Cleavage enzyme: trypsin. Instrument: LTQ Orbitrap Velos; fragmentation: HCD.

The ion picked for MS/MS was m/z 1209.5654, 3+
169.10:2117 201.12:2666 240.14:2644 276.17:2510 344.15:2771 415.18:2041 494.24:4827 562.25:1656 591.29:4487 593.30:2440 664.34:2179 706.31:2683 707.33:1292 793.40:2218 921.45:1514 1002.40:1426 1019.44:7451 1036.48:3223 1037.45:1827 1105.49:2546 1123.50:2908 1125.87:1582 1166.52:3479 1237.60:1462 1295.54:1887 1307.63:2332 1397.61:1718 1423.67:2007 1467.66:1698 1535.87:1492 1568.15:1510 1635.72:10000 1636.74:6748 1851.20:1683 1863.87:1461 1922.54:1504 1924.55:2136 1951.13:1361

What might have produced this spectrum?
DAGLHVAEQDSIADLDIDIPAATEFPTDDWETR
Probability correct: 99%

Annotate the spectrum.
| m/z | ion |
|---|---|
| 276.17 | y2 |
| 591.29 | y4 |
| 706.31 | y5 |
| 1019.44 | y8 |
| 1166.52 | y9 |
| 1295.54 | y10 |
| 1467.66 | y12 |
| 1635.72 | y14 |
| 1863.87 | y16 |
| 494.24 | b5 |
| 593.30 | b6 |
| 664.34 | b7 |
| 793.40 | b8 |
| 921.45 | b9 |
| 1036.48 | b10 |
| 1123.50 | b11 |
| 562.25 | b11++ |
| 1307.63 | b13 |
| 1002.40 | y8-NH3 |
| 1037.45 | y18-H2O++ |
| 1105.49 | b11-H2O |
| 169.10 | internal PA |
| 201.12 | internal SI |
| 240.14 | internal PAA |
| 344.15 | internal DLD |
| 415.18 | internal ADLD |

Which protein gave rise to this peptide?
Class I SAM-dependent methyltransferase (JK351_06460, A0A8T5C9S0), residues 174 to 206; the same sequence is also encoded elsewhere (other genes: 2).